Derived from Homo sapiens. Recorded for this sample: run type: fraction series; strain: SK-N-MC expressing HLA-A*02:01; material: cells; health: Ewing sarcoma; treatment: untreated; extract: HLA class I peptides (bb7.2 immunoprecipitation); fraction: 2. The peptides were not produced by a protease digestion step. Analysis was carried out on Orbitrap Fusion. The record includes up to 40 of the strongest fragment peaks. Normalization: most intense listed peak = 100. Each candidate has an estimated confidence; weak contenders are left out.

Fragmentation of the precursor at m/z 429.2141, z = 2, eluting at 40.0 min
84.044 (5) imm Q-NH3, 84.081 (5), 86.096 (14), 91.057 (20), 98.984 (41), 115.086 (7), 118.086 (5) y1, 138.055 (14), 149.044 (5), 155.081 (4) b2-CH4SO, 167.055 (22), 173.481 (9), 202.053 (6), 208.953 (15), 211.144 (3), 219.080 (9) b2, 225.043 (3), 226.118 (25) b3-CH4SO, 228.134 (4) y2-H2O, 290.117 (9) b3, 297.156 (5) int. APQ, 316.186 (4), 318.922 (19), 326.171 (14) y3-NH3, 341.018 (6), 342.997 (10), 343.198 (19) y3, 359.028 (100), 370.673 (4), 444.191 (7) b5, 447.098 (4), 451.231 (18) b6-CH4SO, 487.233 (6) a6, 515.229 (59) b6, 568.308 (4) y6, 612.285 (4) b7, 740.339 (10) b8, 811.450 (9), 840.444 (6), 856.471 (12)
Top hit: AM[Oxidation]APGAPQV (prob. 0.99)
Mods: oxidation on M2 | Formula: C36H60N10O12S | Monoisotopic mass: 856.4113 Da | Error: +2.7 ppm | Matched intensity: 38% | Backbone bonds with an ion: 6 of 8 | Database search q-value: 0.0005 | Source protein: Basement membrane-specific heparan sulfate proteoglycan core protein (HSPG2, P98160) | Organism: Homo sapiens | Order taken from the database: A1-M2, P4-G5